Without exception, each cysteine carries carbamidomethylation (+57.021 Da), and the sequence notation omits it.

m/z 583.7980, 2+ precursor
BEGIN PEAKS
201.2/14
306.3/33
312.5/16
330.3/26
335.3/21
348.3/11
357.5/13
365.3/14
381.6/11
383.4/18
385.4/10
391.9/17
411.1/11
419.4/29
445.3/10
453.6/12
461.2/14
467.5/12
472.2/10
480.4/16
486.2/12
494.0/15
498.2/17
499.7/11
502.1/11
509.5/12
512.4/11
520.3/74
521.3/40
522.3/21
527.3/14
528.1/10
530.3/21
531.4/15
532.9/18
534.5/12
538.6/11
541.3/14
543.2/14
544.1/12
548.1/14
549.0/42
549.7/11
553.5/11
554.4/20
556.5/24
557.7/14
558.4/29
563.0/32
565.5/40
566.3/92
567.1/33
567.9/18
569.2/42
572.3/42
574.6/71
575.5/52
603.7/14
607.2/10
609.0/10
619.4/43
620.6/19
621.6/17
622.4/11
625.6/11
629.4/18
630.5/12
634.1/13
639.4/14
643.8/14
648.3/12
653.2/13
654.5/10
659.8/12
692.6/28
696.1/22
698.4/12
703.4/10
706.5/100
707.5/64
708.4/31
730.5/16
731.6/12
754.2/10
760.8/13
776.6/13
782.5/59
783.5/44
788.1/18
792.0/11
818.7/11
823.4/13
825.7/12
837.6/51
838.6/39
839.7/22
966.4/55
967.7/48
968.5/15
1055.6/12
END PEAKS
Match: LSEMSVTLMR (confidence 0.99)
Modified residues: none | Formula: C48H87N13O16S2 | Calculated mass: 1165.5835 Da | Error: -1.8 ppm | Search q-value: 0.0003 | Protein: Kinesin-like protein KIF1A (Kif1a, P33173) | Organism: Mus musculus | Stretches of unproven order: L1-S2, M9-R10
Identified fragments:
201.2	b(2)
306.3	y(2)
330.3	b(3)
419.4	y(3)
461.2	b(4)
520.3	y(4)
530.3	b(5)-H2O
574.6	prec-H2O 2+
619.4	y(5)
629.4	b(6)-H2O
706.5	y(6)
730.5	b(7)-H2O
837.6	y(7)
966.4	y(8)

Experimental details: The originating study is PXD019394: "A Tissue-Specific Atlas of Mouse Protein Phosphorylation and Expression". In terms of species, the sample is from Mus musculus. Sample details: run type: fraction series; material: brain; extract: whole proteome, in-gel tryptic digest; fraction: 3. Digestion of the proteins employed trypsin. MS/MS on LTQ Orbitrap, fragmentation by CID. Fragment tolerance: 0.5 m/z.